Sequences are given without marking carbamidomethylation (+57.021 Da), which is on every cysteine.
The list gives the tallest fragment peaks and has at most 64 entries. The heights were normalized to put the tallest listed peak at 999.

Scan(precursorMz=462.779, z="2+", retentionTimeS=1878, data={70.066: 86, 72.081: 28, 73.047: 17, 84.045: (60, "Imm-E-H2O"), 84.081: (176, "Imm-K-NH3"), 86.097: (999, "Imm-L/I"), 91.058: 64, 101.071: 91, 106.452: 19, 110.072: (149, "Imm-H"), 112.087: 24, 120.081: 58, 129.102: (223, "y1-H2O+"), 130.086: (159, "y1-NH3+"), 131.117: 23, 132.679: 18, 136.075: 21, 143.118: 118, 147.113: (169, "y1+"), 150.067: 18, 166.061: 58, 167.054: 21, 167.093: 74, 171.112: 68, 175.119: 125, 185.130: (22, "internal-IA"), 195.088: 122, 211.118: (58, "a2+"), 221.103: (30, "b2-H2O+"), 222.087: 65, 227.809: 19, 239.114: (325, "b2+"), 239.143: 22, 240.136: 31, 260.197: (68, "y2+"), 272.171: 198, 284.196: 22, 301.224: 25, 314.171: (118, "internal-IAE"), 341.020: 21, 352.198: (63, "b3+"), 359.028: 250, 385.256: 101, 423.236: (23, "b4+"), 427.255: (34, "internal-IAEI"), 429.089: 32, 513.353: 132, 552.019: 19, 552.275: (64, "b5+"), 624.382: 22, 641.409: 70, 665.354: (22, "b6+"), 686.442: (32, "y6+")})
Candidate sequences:
1. THIAEILK (very high)
PTMs: none
Backbone bonds with an ion: 6 of 7
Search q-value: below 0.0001
Measured neutral mass: 923.543 Da
Residues the ladder does not order: T1-H2
Likely co-fragmented peptide: LGLQKLPR, 2+, precursor 462.80. Ions: 171.112 -> b2+, 175.119 -> y1+, 272.171 -> y2+, 284.196 -> b3+, 385.256 -> y3+, 513.353 -> y4+, 641.409 -> y5+

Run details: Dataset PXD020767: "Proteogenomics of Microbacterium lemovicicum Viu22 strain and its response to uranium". Organism(s): Microbacterium sp. LEw-1055. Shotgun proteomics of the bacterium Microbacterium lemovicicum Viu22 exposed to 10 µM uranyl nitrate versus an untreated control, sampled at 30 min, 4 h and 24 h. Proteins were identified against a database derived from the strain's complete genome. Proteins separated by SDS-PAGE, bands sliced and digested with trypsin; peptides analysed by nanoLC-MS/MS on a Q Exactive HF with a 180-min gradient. Conditions of this sample: strain: Viu22. For digestion, trypsin was used. Analysis was carried out on Q Exactive HF.